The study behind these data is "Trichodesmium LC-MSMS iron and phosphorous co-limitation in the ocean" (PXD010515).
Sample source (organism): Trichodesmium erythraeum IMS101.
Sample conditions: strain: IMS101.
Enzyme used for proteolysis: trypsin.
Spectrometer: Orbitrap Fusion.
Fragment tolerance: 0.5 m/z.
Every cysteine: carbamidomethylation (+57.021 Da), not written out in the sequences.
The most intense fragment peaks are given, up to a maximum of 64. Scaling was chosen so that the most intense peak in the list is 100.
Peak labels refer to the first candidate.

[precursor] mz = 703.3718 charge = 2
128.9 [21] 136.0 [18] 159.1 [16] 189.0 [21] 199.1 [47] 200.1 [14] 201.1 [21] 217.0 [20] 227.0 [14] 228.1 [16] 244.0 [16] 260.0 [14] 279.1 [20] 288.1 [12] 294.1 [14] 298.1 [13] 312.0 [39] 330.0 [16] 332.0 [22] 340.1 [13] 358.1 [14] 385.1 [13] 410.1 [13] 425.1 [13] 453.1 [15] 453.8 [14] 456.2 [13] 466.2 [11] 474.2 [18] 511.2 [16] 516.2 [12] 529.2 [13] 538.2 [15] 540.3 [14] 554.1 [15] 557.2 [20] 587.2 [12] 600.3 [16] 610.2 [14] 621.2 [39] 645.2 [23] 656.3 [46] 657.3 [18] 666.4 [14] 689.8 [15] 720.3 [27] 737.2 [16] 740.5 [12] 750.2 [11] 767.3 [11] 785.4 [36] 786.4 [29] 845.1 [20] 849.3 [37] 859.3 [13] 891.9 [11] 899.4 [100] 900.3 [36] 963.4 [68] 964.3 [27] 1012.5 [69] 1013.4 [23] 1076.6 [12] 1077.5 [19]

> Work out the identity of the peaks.
| m/z | ion |
|---|---|
| 288.1 | y_2 |
| 474.2 | y_4 |
| 621.2 | y_5 |
| 720.3 | y_6 |
| 849.3 | y_7 |
| 963.4 | y_8 |
| 1076.6 | y_9 |
| 217.0 | b_2 |
| 330.0 | b_3 |
| 557.2 | b_5 |
| 785.4 | b_7 |
| 456.2 | y_4-H2O |
| 199.1 | b_2-H2O |
| 312.0 | b_3-H2O |
| 425.1 | b_4-H2O |
| 767.3 | b_7-H2O |
| 189.0 | a_2 |
| 529.2 | a_5 |
| 964.3 | y_8 13C |

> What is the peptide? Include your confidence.
ESILNEVM(+15.99)SVIR [99%]